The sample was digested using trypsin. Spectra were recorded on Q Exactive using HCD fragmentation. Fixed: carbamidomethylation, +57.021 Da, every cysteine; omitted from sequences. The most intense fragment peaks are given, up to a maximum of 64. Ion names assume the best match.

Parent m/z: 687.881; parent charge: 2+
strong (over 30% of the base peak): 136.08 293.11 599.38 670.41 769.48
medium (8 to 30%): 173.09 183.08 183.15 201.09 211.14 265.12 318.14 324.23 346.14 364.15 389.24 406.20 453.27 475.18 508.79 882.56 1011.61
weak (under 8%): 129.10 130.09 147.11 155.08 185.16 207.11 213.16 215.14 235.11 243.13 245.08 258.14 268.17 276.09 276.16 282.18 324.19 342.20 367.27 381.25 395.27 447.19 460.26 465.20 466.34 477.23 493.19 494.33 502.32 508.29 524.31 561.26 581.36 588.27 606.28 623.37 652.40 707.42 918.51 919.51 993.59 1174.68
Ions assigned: y1 +K 147.11; y2 +E 276.16; y3 +L 389.24; y4 +I 502.32; y5 +P 599.38; y6 +A 670.41; y7 +V 769.48; y8 +L 882.56; y9 +E 1011.61; y10 +Y 1174.68; b2 +EA 201.09; b3 +Y 364.15; b4 +E 493.19; y1-H2O 129.10; y1-NH3 130.09; y2-H2O 258.14; y5-H2O 581.36; y6-H2O 652.40; y9-H2O 993.59; b2-H2O 183.08; b3-H2O 346.14; b4-H2O 475.18; b5-H2O 588.27; a2 173.09; a4 465.20; PI-CO internal 183.15; LV-CO internal 185.16; AY-CO internal 207.11; PI internal 211.14; LV internal 213.16; EL-CO internal 215.14; AY internal 235.11; EL internal 243.13; YE-CO internal 265.12; VAP internal 268.17; API internal 282.18; YE internal 293.11; ELV-H2O internal 324.19; PIL internal 324.23; ELV internal 342.20; LVAP internal 381.25; YEL internal 406.20; PILE internal 453.27; AYEL internal 477.23; imm Y 136.08
Hits:
- EAYELVAPILEK (prob. 0.99)
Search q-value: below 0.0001
Precursor neutral mass: 1373.747 Da
Residues the ladder does not order: E1-A2